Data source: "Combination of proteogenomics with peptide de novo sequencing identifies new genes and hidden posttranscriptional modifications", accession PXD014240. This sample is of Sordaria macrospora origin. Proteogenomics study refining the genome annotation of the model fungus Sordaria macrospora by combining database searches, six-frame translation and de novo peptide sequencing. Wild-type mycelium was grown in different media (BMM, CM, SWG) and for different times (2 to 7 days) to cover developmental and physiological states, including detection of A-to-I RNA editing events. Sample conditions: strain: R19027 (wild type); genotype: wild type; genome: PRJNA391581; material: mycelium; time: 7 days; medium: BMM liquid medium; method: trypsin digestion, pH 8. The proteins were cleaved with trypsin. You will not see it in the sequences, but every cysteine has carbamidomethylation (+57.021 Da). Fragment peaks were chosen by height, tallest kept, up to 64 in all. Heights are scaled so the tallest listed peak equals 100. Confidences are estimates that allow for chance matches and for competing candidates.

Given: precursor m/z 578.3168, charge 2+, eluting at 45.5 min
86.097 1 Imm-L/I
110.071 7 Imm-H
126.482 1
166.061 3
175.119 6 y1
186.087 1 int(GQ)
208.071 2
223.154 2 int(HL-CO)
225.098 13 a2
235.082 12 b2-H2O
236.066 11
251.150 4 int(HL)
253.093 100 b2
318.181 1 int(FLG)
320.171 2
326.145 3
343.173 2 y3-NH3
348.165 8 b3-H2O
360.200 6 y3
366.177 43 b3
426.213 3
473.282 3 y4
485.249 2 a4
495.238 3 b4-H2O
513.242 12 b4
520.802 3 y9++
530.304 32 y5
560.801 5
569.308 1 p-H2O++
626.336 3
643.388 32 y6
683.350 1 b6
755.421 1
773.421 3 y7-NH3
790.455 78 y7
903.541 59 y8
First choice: DHLFLGIGQR, probability 0.99
Molecular formula: C52H82N16O14
Mass error: -0.5 ppm
Bonds covered: 8 of 9
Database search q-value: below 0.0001
From protein: laccase (SMACR_08663, A0A8S8ZMV0)
Position in protein: 188-197
Protein's organism: Sordaria macrospora
Neutral mass: 1154.619 Da
Order not fixed by the main ion series: G8-Q9